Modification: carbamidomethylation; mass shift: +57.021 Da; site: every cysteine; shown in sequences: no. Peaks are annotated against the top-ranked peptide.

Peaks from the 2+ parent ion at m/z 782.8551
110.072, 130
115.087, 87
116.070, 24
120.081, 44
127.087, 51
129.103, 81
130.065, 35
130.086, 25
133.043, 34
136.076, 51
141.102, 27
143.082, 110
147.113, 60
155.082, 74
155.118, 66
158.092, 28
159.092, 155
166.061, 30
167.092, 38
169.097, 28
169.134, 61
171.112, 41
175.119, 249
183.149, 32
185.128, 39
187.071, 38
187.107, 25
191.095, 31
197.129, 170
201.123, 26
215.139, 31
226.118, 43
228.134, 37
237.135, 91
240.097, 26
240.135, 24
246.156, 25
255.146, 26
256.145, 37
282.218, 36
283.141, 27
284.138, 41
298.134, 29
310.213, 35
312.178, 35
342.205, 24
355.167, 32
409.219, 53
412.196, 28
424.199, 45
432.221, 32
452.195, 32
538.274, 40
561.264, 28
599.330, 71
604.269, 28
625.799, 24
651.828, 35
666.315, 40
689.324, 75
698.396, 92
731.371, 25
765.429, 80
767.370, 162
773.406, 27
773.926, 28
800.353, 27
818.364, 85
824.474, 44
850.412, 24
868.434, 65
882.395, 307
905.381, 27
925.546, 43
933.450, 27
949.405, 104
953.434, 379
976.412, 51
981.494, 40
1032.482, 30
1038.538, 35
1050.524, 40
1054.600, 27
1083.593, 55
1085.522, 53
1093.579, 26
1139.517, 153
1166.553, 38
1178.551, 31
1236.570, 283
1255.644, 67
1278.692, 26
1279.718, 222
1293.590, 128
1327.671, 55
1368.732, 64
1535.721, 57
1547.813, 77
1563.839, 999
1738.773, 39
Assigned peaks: 175.12 is y1, 246.16 is y2, 409.22 is y3, 666.32 is y5, 767.37 is y6, 882.40 is y7, 953.43 is y8, 1139.52 is y9, 1236.57 is y10, 1293.59 is y11, 143.08 is b2, 158.09 is y1-NH3, 561.26 is y9-H2O++, 115.09 is a2, 412.20 is internal GPWA, 136.08 is imm(Y), 159.09 is imm(W)
Best hit: AAEGPWADTQEYAR (secure, 99%)
Modifications: none | Chemical formula: C68H97N19O24 | Explained intensity: 32% | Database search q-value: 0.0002

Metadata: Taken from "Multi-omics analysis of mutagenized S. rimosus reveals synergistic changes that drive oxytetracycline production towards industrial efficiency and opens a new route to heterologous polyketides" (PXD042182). The specimen is from Streptomyces rimosus subsp. rimosus. Recorded for this sample: material: cells. Enzyme: trypsin. The data come from Q Exactive HF. Where isotope peaks gave a fragment's charge, it was converted to its singly charged m/z.